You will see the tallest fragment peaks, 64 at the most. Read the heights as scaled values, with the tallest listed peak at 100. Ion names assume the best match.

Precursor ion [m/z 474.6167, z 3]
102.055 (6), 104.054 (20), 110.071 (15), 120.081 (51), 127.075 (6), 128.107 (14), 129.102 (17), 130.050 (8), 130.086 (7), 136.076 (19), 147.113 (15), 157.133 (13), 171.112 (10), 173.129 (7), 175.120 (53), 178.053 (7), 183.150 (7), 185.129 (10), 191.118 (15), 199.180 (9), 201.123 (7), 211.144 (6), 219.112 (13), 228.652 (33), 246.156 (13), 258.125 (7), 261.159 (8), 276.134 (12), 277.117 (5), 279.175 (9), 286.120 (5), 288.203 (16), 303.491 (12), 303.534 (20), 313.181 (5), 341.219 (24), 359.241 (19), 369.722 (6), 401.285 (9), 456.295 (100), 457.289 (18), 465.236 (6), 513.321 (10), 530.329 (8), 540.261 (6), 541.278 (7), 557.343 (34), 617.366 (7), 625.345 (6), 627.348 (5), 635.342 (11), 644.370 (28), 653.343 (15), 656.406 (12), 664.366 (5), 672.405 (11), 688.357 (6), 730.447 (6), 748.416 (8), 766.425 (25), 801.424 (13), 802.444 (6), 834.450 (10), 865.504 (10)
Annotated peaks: {"y1": 175.120, "y2": 246.156, "y3": 359.241, "y4": 456.295, "y4++": 228.652, "y5": 557.343, "y5++": 279.175, "y6": 656.406, "b5": 540.261, "b6": 653.343, "b7": 766.425, "b8": 865.504, "b6-H2O": 635.342, "b7-H2O": 748.416, "internal-IA-CO": 157.133, "internal-GL": 171.112, "internal-VT-CO": 173.129, "internal-PI-CO": 183.150, "internal-IA": 185.129, "internal-VT": 201.123, "internal-PI": 211.144, "M immonium": 104.054, "H immonium": 110.071}
Candidate peptides:
- MGLHTILVTPIAR (confidence 0.99)
Molecular formula: C64H112N18O16S; Mass error: +4.1 ppm; Bonds covered: 8 of 12; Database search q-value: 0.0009; Source protein: YqeG family HAD IIIA-type phosphatase (KB449_17195, A0ABT6TIQ4)

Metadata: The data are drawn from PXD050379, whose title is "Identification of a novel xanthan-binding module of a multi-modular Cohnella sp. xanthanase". The sample was sourced from Cohnella sp. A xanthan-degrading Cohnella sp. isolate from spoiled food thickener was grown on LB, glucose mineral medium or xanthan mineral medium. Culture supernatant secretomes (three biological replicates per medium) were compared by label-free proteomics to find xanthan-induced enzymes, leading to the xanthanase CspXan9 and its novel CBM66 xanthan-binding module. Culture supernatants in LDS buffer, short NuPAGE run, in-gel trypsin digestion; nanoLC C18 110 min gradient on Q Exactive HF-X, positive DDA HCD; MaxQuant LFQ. Sample details: strain: 56 VKM B-36720; genome: JAZDQE000000000; material: culture supernatant (secretome); extract: in-gel tryptic digest. Proteins were subjected to digestion with trypsin. Fragmentation technique: HCD.